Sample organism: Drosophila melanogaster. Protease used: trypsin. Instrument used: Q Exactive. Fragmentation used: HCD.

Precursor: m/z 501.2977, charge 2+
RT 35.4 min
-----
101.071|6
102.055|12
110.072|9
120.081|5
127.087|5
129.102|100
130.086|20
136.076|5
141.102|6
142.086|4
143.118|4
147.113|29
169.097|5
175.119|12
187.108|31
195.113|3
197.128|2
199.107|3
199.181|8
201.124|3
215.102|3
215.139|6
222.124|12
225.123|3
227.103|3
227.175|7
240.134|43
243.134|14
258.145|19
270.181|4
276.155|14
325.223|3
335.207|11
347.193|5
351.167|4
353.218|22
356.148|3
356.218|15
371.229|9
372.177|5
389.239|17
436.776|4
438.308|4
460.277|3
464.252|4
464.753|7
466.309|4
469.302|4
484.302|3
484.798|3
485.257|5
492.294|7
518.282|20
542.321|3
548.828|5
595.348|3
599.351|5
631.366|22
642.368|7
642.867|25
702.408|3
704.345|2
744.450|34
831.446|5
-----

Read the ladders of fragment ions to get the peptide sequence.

The precursor at m/z 501.2977, charge 2+, has a neutral mass of 1000.581 Da.

From a start of water plus a proton (19.018), the y ions read from the C-terminal end:
y1 147.113: +128.095 = K
y2 276.155: +129.042 = E
y3 389.239: +113.084 = L/I
y4 518.282: +129.043 = E
y5 631.366: +113.084 = L/I
y6 744.450: +113.084 = L/I
Taking the last y ion from MH+ leaves 257.14 = maybe E + K, or R + T; order not shown

The b series goes from the N-terminus, and its starting value is a proton (1.007):
b2 258.145: +257.138 = maybe E + K, or R + T; order not shown
b3 371.229: +113.084 = L/I

Putting the steps together: [gap 257.138]LLELEK. This is not a full sequence. Each L may be isoleucine.

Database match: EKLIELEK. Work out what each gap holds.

257.138: EK, 257.138 by calculation
The peptide's calculated mass is 1000.580 Da.

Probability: 99%
Annotated peaks: y1 147.113, y2 276.155, y3 389.239, y4 518.282, y5 631.366, y6 744.450, y7^2 436.776, b2 258.145, b3 371.229, y1-18 129.102, y1-17 130.086, b2-18 240.134, b3-18 353.218, b5-18 595.348, a1 102.055, p-18^2 492.294, internal-LI-28 199.181, internal-IE-28 215.139, internal-IE-18 225.123, internal-LI 227.175, internal-IE 243.134, internal-LIE 356.218, internal-ELE 372.177, internal-LIEL 469.302, internal-IELE 485.257